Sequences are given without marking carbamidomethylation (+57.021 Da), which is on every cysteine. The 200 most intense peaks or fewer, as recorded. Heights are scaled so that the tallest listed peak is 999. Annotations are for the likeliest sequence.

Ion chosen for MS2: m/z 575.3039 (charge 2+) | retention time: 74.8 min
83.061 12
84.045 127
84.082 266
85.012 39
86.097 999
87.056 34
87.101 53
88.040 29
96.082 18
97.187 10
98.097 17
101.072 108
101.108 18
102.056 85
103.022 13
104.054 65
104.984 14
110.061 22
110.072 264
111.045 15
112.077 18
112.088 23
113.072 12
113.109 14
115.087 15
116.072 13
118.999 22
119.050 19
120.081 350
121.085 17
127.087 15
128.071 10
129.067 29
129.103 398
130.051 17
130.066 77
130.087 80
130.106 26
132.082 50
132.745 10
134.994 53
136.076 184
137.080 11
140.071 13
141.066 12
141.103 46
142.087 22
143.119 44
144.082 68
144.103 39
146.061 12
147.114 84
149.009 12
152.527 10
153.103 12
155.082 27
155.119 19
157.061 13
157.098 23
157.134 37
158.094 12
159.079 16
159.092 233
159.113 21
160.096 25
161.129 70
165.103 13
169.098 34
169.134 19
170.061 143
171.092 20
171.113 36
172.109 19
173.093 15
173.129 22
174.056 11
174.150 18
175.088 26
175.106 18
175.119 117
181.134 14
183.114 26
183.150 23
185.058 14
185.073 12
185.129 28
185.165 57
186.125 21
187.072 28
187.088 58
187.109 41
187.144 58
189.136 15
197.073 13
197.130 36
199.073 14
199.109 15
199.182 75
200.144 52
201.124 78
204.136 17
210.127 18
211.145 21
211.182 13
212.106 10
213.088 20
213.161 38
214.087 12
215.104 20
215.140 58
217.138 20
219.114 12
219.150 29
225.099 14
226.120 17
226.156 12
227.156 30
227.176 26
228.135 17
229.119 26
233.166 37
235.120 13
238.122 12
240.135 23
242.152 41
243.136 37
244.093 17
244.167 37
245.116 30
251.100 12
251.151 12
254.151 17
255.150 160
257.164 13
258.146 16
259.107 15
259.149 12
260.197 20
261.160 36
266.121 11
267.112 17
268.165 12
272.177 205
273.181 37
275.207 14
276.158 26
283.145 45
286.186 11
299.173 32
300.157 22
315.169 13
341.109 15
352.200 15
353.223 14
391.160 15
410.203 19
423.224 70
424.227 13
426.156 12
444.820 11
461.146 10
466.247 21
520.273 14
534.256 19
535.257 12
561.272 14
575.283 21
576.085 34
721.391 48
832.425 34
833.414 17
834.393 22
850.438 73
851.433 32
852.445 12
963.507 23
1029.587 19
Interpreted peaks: no assignments
Best match: no peptide assigned

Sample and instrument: Organisms in this study: Candidatus Kuenenia stuttgartensis and Candidatus Brocadia sapporoensis. Sample details: material: enrichment culture biomass. The protease here was trypsin. Instrument: Q Exactive (fragmentation by HCD).